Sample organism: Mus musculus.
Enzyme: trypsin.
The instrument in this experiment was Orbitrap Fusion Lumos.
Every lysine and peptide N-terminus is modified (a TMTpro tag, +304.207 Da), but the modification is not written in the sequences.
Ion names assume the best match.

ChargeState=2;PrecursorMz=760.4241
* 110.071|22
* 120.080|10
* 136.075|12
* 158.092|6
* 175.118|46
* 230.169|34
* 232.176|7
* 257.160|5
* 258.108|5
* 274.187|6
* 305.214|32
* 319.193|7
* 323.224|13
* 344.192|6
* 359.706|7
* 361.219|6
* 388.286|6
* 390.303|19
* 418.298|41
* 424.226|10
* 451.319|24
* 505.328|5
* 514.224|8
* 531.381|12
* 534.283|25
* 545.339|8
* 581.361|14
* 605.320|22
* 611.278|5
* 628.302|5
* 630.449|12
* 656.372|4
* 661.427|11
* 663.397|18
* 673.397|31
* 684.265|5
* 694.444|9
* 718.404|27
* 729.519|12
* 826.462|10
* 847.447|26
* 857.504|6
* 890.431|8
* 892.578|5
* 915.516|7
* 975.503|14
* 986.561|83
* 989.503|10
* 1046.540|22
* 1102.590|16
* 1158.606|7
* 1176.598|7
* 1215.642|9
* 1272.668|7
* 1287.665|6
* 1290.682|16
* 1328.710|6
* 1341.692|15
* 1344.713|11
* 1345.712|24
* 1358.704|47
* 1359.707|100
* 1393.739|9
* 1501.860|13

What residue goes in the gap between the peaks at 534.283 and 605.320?
The difference is 71.037, which corresponds to alanine (A), residue mass 71.037.

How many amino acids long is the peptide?
It has 12 residues.

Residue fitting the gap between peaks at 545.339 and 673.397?
Taking the difference yields 128.058, in agreement with glutamine (Q), residue mass 128.059.

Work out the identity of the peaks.
175.118 is y1 +R, 274.187 is y2 +V, 361.219 is y3 +S, 545.339 is y5 +AL, 673.397 is y6 +Q, 915.516 is y8 +LE, 986.561 is y9 +A, 1158.606 is y11 +GD, 534.283 is b3 +GGD, 605.320 is b4 +A, 718.404 is b5 +L, 847.447 is b6 +E, 975.503 is b7 +Q, 1046.540 is b8 +A, 1345.712 is b11 +LSV, 158.092 is y1-17, 257.160 is y2-17, 344.192 is y3-17, 656.372 is y6-17, 305.214 is intact tag

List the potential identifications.
GGDALEQALSVR - 99%